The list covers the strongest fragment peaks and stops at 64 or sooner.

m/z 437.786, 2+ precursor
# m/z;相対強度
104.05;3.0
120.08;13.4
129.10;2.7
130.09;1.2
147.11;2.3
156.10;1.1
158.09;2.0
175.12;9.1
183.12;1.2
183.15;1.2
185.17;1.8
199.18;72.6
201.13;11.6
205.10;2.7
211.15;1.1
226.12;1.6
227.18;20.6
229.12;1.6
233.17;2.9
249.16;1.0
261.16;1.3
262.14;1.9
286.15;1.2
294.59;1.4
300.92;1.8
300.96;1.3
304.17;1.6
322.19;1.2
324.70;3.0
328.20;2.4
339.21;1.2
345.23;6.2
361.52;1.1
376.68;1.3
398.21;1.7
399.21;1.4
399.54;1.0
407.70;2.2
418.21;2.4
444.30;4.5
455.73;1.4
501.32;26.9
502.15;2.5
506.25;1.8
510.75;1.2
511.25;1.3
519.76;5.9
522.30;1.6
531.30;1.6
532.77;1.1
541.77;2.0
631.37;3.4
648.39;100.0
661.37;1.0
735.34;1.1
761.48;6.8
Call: LIFGVGLR [99%]
PTMs: none
Share of listed intensity explained: 79%
Bond coverage: 6 of 7
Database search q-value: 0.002
Neutral mass: 873.557 Da
Peak assignments:
120.08 imm(F)
158.09 y1-NH3
175.12 y1
199.18 a2
205.10 internal FG
227.18 b2
233.17 internal IF-CO
261.16 internal IF
304.17 internal FGV
324.70 y6++
328.20 y3-NH3
345.23 y3
444.30 y4
501.32 y5
631.37 y6-NH3
648.39 y6
761.48 y7

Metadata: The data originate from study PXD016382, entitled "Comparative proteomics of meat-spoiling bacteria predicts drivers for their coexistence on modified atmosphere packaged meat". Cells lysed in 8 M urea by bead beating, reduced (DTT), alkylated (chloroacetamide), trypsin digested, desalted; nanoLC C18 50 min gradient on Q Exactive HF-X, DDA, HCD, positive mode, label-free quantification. Recorded for this sample: material: bacterial cells; medium: meat simulation medium; time: exponential growth phase. Digestion protease: trypsin. For these measurements the instrument was Q Exactive HF-X and fragmentation was done by HCD.